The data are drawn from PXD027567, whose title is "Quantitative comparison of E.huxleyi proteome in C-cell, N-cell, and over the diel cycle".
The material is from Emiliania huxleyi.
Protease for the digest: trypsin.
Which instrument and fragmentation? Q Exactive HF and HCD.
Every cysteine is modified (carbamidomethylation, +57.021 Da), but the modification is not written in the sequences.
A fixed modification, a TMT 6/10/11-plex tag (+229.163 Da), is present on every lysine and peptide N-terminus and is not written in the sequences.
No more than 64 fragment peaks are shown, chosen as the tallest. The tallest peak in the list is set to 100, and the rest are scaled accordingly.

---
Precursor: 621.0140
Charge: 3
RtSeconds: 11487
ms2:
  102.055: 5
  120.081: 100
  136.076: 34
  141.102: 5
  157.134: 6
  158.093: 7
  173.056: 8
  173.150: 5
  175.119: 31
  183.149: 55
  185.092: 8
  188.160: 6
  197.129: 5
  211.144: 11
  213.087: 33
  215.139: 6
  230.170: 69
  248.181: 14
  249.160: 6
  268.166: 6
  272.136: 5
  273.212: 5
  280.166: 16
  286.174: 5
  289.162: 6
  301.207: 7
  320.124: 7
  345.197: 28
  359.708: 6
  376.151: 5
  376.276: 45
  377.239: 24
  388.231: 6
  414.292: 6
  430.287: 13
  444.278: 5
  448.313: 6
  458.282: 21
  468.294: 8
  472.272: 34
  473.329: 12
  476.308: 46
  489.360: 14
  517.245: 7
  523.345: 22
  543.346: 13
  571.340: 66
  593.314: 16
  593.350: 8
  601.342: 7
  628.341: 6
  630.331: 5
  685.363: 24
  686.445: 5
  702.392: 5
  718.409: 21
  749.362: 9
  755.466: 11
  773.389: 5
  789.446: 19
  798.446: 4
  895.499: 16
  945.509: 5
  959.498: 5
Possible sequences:
#1 GGQVFALPIGGALM(ox)ER 90%
PTMs: oxidation on M14 | Calculated mass: 1860.0130 Da | Precursor error: +3.8 ppm | Intensity explained: 43% | Bond coverage: 7 of 15 | Protein: Proteasome subunit beta (EMIHUDRAFT_432777, R1DW72) | Organism: Emiliania huxleyi | Precursor neutral mass: 1860.020 Da | Residues the ladder does not order: G1-Q3, P8-I9, G10-E15
Fragment matches: immonium E 102.055 | immonium F 120.081 | y1-17 158.093 | y1 175.119 | tag ion 230.170 | int PIG 268.166 | a3 444.278 | b3 472.272 | a4 543.346 | b4 571.340 | y6-64 628.341 | y7-64 685.363 | b5 718.409 | y7 749.362 | b6 789.446 | y8-64 798.446 | y9-64 895.499 | y9 959.498